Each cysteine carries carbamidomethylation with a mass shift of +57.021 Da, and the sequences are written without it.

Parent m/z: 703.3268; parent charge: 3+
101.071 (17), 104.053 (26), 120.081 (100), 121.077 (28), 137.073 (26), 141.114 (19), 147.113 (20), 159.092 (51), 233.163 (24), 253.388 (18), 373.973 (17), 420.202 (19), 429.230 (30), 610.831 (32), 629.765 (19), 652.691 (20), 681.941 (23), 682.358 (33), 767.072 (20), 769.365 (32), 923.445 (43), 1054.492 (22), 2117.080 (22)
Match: LFQEHNPGMDEQGFMTVK
Match probability: 90%
Other contenders: none
Mods: none; Elemental formula: C92H138N24O29S2; Backbone bonds with an ion: 5 of 17; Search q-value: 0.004; Taxon: Physcomitrium patens; Neutral mass: 2106.959 Da; Residues the ladder does not order: L1-N6, P7-G8, D10-Q12, G13-V17
Annotation:
y1: 147.113
y6: 682.358
b6: 769.365
b8: 923.445
b9: 1054.492
a2: 233.163
Q immonium: 101.071
M immonium: 104.053
F immonium: 120.081

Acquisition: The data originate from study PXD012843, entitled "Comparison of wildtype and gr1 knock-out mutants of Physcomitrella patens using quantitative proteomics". Sample from Physcomitrium patens. The sample: material: protonema; treatment: low light; mixed genotypes: wild type background (plastid roGFP2 sensor line) and gr1 knockout. Protease: trypsin. Instrument used: Q Exactive. Fragmentation used: HCD.